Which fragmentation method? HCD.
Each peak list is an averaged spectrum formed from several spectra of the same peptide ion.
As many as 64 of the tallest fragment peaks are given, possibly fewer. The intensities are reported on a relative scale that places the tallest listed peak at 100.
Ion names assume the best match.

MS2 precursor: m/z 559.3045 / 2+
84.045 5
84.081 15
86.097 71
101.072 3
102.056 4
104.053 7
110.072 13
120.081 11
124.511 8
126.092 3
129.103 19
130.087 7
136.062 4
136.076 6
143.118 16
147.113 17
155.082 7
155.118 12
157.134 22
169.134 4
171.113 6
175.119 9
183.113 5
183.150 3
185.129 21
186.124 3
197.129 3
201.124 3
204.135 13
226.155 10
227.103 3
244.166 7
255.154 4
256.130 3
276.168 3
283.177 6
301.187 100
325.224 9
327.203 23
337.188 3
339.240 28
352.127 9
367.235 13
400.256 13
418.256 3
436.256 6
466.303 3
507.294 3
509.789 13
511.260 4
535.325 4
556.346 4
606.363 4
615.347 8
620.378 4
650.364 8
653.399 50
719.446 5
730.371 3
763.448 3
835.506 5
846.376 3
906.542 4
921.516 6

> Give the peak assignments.
147.113 y1+; 204.135 y2+; 301.187 y3+; 400.256 y4+; 556.346 y6+; 653.399 y7+; 327.203 y7++; 185.129 b2+; 352.127 b3+; 129.103 y1-H2O+; 130.087 y1-NH3+; 186.124 y2-H2O+; 283.177 y3-H2O+; 835.506 y9-H3PO4+; 418.256 y9-H3PO4++; 906.542 y10-H3PO4+; 367.235 b4-H3PO4+; 620.378 b7-H3PO4+; 719.446 b8-H3PO4+; 157.134 a2+; 155.082 internal PG; 169.134 internal VP-CO; 197.129 internal VP; 507.294 internal PGVVPG; 84.081 imm. K-NH3; 86.097 imm. L/I

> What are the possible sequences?
* LAS(ph)LPGVVPGK [99%]

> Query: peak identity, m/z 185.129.
For m/z 185.129, the assignment is b2+: the first 2 residues (LA), charge 1+.

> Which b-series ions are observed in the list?
b2 and b3.

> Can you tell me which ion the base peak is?
m/z 301.187 is y3+: the last 3 residues (PGK), charge 1+.

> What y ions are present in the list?
y1, y2, y3, y4, y6 and y7.